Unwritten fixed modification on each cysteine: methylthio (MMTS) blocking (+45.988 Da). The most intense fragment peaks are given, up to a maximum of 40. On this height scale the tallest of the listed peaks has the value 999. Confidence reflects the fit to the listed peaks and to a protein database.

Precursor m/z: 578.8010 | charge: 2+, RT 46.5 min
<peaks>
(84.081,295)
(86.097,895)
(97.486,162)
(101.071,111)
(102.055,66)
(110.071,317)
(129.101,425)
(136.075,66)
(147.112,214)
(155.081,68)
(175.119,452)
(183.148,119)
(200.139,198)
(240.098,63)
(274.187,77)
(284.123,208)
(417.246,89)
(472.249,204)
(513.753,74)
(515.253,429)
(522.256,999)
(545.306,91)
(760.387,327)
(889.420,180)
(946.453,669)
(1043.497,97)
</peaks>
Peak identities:
| m/z | ion |
|---|---|
| 86.097 | immonium L/I |
| 101.071 | immonium Q |
| 102.055 | immonium E |
| 155.081 | int. PG |
| 175.119 | y1 |
| 183.148 | a2 |
| 284.123 | int. PGE |
| 417.246 | y3 |
| 513.753 | y9-NH3++ |
| 522.256 | y9++ |
| 545.306 | y4 |
| 760.387 | y6 |
| 889.420 | y7 |
| 946.453 | y8 |
| 1043.497 | y9 |
Peptide: LPGESQQIER - 0.99
Chemical formula: C48H81N15O18; Theoretical neutral mass: 1155.5884 Da; Bond coverage: 7 of 9; Measured neutral mass: 1155.587 Da; Residues the ladder does not order: S5-Q6, I8-E9

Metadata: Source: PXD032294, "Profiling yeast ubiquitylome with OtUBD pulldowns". Material from Saccharomyces cerevisiae was analysed. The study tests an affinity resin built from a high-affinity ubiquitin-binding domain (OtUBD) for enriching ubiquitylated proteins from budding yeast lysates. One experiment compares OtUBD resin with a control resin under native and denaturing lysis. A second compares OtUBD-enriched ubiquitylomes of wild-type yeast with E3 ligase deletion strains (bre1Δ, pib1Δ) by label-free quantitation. Experimental condition: material: whole cell lysate, affinity pulldown eluate; medium: YPD; time: mid-exponential phase. Enzymatic digestion was performed using trypsin. Instrument = Q Exactive.